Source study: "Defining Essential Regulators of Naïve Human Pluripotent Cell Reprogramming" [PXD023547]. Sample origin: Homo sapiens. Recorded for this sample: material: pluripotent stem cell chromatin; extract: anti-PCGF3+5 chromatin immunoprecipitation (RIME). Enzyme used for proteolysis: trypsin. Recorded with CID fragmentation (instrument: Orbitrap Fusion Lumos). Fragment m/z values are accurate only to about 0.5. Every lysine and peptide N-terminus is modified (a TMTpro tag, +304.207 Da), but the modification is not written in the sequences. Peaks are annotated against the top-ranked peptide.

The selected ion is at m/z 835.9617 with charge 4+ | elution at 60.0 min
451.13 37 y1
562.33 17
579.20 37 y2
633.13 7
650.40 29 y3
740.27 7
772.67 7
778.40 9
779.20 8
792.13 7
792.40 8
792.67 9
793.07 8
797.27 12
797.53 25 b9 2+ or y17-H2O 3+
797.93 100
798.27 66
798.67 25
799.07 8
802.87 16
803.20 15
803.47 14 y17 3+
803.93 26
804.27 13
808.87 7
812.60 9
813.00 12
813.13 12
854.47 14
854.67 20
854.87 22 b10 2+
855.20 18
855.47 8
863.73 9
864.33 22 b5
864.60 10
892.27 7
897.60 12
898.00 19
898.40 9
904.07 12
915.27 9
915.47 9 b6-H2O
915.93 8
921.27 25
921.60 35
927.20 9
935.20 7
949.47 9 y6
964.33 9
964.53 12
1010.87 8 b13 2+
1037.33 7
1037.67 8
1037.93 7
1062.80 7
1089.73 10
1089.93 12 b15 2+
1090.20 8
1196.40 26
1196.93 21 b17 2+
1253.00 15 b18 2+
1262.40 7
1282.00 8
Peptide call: NGFIQS[Dehydrated]LKDDPSQSANVLGEAQK
ID confidence: more likely than not, 70%
Alternative assignments: NGFIQSLKD[Dehydrated]DPSQSANVLGEAQK - less likely, 10%
Measured neutral mass: 3339.818 Da